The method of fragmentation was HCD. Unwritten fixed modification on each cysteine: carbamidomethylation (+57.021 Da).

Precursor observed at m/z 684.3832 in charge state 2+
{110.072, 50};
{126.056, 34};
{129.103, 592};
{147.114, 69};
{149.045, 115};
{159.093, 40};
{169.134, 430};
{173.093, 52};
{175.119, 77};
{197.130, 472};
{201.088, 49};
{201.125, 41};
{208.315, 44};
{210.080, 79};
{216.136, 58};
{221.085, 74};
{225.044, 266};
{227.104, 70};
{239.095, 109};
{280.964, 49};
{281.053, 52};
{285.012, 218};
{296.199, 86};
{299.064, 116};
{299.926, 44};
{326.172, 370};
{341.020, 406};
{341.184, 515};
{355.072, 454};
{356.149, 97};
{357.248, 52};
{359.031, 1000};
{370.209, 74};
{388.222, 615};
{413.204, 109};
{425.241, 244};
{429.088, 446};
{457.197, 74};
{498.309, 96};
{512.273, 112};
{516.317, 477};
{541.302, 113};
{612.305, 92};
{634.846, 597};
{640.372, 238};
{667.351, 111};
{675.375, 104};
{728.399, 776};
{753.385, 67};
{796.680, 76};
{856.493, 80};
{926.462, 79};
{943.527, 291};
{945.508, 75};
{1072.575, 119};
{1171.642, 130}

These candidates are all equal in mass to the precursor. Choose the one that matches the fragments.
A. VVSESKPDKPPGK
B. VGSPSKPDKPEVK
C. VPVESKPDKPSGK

Answer C: VPVESKPDKPSGK.

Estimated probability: 0.99
Fragment annotation: y1-H2O (129.103), y1 (147.114), a2 (169.134), b2 (197.130), SK internal (216.136), b3 (296.199), PVE internal (326.172), KPD internal (341.184), y4-H2O (370.209), y4 (388.222), PVES internal (413.204), b4 (425.241), y5-H2O (498.309), b5 (512.273), y5 (516.317), PVESK internal (541.302), y12²⁺ (634.846), b6 (640.372), parent-H2O²⁺ (675.375), y7 (728.399), y8 (856.493), y9 (943.527), y10 (1072.575), y11 (1171.642)